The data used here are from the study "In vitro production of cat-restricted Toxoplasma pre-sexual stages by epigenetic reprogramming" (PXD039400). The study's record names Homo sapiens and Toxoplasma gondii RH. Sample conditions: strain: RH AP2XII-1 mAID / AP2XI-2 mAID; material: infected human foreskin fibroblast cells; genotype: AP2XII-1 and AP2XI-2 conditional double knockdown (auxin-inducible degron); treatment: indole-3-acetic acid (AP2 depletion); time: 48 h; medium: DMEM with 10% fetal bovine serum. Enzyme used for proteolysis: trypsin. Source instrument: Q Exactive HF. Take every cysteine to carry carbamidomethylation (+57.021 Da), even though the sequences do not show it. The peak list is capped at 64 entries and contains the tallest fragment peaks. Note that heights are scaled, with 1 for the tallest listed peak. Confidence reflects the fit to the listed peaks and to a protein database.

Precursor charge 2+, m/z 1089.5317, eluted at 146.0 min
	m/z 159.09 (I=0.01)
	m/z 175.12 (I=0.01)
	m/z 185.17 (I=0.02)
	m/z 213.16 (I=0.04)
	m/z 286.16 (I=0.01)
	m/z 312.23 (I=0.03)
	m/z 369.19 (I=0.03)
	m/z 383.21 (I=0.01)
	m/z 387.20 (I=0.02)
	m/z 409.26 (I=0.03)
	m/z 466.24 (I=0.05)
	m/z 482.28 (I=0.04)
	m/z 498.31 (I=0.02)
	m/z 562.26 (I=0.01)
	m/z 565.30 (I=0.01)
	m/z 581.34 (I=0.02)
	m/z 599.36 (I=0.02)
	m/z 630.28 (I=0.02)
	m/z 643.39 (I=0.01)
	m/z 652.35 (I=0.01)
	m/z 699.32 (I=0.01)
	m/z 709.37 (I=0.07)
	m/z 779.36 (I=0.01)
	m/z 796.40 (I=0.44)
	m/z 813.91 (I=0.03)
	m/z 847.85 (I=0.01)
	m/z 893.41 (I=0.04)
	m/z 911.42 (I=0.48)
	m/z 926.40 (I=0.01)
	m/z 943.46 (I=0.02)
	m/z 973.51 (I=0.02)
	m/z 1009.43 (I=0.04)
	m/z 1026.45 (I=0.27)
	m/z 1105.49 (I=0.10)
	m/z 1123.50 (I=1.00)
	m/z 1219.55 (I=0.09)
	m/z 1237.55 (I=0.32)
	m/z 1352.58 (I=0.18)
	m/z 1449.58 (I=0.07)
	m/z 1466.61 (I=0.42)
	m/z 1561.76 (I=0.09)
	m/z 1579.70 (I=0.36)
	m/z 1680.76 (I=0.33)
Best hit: VIVWTLNDNPDDSGSVGYAR
Estimated confidence: almost certain
PTMs: none
Monoisotopic mass: 2177.0389 Da
Bonds covered: 16 of 19
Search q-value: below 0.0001
Protein: Guanine nucleotide-binding protein (BN1205_037410, A0A0F7VB49)
Precursor neutral mass: 2177.049 Da
Peaks accounted for:
159.09: immonium W
175.12: y(1)
185.17: a(2)
213.16: b(2)
286.16: VW internal
312.23: b(3)
369.19: VWT-18 internal
387.20: VWT internal
466.24: y(4)
498.31: b(4)
562.26: y(11)^2
565.30: y(5)
581.34: b(5)-18
599.36: b(5)
652.35: y(6)
709.37: y(7)
779.36: y(8)-17
796.40: y(8)
893.41: y(9)-18
911.42: y(9)
1009.43: y(10)-17
1026.45: y(10)
1105.49: y(11)-18
1123.50: y(11)
1219.55: y(12)-18
1237.55: y(12)
1352.58: y(13)
1449.58: y(14)-17
1466.61: y(14)
1579.70: y(15)
1680.76: y(16)